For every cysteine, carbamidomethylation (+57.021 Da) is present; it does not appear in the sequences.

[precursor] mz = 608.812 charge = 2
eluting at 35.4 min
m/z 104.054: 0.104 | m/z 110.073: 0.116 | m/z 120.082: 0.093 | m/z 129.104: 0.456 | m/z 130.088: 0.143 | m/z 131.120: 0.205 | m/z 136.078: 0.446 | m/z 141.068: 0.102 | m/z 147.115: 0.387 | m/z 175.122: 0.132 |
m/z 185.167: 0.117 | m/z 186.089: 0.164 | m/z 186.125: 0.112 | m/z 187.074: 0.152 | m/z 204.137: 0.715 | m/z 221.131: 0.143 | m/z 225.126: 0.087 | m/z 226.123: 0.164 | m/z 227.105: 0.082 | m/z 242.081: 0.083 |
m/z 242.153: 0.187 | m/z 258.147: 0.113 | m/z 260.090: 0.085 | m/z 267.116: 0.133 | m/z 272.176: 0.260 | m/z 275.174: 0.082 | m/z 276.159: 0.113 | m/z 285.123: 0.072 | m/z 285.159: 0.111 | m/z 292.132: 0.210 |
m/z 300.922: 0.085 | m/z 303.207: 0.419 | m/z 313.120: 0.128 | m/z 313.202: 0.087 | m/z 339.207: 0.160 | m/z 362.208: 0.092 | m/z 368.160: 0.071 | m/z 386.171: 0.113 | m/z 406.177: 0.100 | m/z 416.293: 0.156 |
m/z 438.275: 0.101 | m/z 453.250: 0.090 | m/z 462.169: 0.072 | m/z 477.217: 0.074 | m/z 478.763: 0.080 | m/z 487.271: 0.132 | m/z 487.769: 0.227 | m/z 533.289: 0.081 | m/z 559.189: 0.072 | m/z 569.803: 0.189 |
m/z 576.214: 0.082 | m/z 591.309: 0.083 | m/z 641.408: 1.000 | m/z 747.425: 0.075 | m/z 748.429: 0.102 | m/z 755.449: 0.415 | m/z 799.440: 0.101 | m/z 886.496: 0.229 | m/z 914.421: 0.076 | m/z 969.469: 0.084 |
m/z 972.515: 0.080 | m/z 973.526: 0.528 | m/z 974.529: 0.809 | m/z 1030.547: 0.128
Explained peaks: y1 = 147.115; y2 = 204.137; y3 = 303.207; y4 = 416.293; y6 = 641.408; y7 = 755.449; y8 = 886.496; y9 = 973.526; y9(2+) = 487.271; y10 = 1030.547; b2 = 187.074; b5 = 462.169; b6 = 576.214; b9 = 914.421; y1-H2O = 129.104; y1-NH3 = 130.088; y2-H2O = 186.125; b4-H2O = 313.120; b6-NH3 = 559.189; int. PQ = 226.123; int. N[Deamidated]GS-H2O = 242.081; int. QI = 242.153; int. N[Deamidated]GS = 260.090; int. PQI = 339.207; int. PQIV = 438.275; int. NPQI = 453.250; imm M = 104.054
Shortlist:
#1 AN[Deamidated]GSMNPQIVGK, secure
Modified residues: deamidation on N2
Elemental formula: C50H85N15O18S
Monoisotopic mass: 1215.5918 Da
Explained intensity: 55%
Bonds covered: 9 of 11
Protein's organism: Carnobacterium maltaromaticum
Precursor neutral mass: 1215.609 Da

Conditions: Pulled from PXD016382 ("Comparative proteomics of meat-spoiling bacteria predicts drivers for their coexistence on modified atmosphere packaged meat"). Recorded for this sample: material: bacterial cells; medium: meat simulation medium; time: exponential growth phase. The digest was prepared with trypsin. Mass spectrometer: Q Exactive HF-X. Fragmentation method: HCD.